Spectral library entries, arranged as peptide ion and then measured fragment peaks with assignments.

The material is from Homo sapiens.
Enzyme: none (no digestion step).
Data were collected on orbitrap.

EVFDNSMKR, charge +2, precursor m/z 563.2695
84.045 55 immonium E-H2O
84.082 62 immonium K-NH3
86.097 88
102.056 50 a1
110.072 50
120.081 428 immonium F
129.102 132
131.081 44
136.062 148
136.075 37
147.113 61
159.077 53
159.092 33
159.113 164
173.129 33
175.072 26
175.120 208 y1
183.113 216
185.091 64
187.107 123
189.087 35
201.124 580 a2
211.108 95 b2-H2O
216.883 38
229.118 172 b2
258.145 33
259.166 59
263.103 61 int. FD
272.088 57
303.213 30 y2
314.039 68
318.169 81 y5++
342.195 70
343.123 43
375.679 56 y6++
394.004 36
410.027 23
428.036 52
434.244 89
440.705 22 y7-NH3++
462.294 32
521.292 81 y4
529.380 23
547.282 23
574.334 23
600.352 138
604.303 22
618.301 45 y5-NH3
635.331 260 y5
666.442 118
733.339 103 y6-NH3
750.356 293 y6
752.405 23
761.411 46
765.507 87
823.436 28
836.542 36
880.401 54 y7-NH3
897.424 999 y7
979.525 24
996.495 99 y8
1010.612 82
1107.519 344
1125.617 440
Estimated confidence: secure